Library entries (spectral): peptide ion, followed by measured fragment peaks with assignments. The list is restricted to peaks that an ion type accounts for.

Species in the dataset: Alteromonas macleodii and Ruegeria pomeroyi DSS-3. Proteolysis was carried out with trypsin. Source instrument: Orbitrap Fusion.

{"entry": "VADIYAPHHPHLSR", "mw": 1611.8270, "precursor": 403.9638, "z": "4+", "mass": [158.092, 171.113, 175.119, 256.650, 262.150, 286.139, 300.155, 305.177, 306.155, 327.511, 364.701, 372.178, 373.706, 375.235, 442.235, 469.220, 490.762, 512.294, 526.281, 592.322, 607.812, 609.347, 728.392, 746.405, 883.464, 980.516], "height": [4, 19, 20, 4, 5, 8, 8, 9, 5, 4, 7, 17, 13, 9, 16, 4, 33, 10, 11, 5, 15, 100, 4, 42, 9, 10], "assignment": ["y1-NH3", "b2", "y1", "y4²⁺", "y2", "b3", "ADI internal", "y5²⁺", "APH internal", "y8³⁺", "y6-H2O²⁺", "PHH internal", "y6²⁺", "y3", "y7²⁺", "YAPH internal", "y8²⁺", "y4", "y9²⁺", "y5-NH3", "y10²⁺", "y5", "y6-H2O", "y6", "y7", "y8"]}
Estimated probability: 0.99